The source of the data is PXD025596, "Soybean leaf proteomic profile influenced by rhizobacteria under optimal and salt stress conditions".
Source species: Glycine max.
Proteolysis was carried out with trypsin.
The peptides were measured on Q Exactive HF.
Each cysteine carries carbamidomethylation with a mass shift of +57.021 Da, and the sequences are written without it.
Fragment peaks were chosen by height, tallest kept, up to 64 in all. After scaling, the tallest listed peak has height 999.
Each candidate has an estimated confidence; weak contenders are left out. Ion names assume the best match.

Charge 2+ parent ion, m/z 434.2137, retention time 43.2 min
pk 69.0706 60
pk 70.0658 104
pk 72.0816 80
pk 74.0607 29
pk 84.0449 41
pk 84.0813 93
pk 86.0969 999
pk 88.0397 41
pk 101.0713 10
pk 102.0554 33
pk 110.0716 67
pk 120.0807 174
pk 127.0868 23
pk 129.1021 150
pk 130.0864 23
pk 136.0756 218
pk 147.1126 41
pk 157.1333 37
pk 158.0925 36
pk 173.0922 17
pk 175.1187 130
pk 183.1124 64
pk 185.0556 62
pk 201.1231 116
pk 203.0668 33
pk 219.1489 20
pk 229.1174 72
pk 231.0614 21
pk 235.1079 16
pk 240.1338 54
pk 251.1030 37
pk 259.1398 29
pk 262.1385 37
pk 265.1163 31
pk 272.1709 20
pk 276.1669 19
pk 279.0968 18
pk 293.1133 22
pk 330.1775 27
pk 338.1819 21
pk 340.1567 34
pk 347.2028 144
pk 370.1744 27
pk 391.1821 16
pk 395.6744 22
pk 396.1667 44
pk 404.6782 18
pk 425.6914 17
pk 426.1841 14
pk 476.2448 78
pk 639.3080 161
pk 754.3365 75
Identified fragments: 86.0969 is immonium L/I | 136.0756 is immonium Y | 639.3080 is y5 | 347.2028 is y3 | 175.1187 is y1 | 201.1231 is a2 | 476.2448 is y4 | 754.3365 is y6 | 229.1174 is b2 | 84.0449 is immonium E-H2O | 88.0397 is immonium D | 251.1030 is internal DY-CO | 158.0925 is y1-NH3 | 102.0554 is immonium E | 265.1163 is internal YE-CO | 259.1398 is y2-NH3 | 74.0607 is immonium T | 330.1775 is y3-NH3 | 293.1133 is internal YE | 276.1669 is y2 | 279.0968 is internal DY | 173.0922 is internal AT
Best hit: IDYEATR
Probability correct: 0.99
Formula: C37H58N10O14
Calculated monoisotopic mass: 866.4134 Da
Bonds covered: 6 of 6
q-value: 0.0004
Precursor neutral mass: 866.413 Da
Residues whose order the peaks leave open: none